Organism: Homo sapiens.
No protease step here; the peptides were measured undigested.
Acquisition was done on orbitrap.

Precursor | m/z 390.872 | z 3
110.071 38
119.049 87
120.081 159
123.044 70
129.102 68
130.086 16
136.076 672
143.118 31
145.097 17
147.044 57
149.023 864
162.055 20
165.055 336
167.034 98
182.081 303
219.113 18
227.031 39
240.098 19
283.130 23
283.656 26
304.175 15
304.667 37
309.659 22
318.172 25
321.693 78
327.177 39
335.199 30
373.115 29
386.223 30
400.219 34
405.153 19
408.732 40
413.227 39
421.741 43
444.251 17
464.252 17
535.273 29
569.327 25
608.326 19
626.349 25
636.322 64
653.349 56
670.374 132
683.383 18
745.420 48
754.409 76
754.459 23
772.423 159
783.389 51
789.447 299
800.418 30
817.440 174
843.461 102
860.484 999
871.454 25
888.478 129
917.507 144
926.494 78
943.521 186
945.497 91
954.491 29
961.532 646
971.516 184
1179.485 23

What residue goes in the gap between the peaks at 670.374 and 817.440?
The distance between the peaks is 147.066, which fits the residue mass of phenylalanine (F), 147.068.

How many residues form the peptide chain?
Its length is 9 residues.

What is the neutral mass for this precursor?
The calculation (m/z − 1.00728) × 3 returns 1169.594 Da.

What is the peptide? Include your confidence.
QQRRTFATY - 0.99

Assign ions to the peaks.
120.081 immonium F
136.076 immonium Y
182.081 y1
240.098 b2-17
283.130 y2
327.177 b5-17^2
400.219 b6-18^2
413.227 b3
569.327 b4
653.349 b5-17
670.374 b5
789.447 a6
800.418 b6-17
817.440 b6
860.484 a7
871.454 b7-17
888.478 b7
971.516 b8-18

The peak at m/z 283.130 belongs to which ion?
m/z 283.130 = y2; the last 2 residues (TY), charge 1+.

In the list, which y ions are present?
y1 and y2.

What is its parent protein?
Pre-mRNA-processing factor 17 (CDC40, O60508), residues 127 to 135.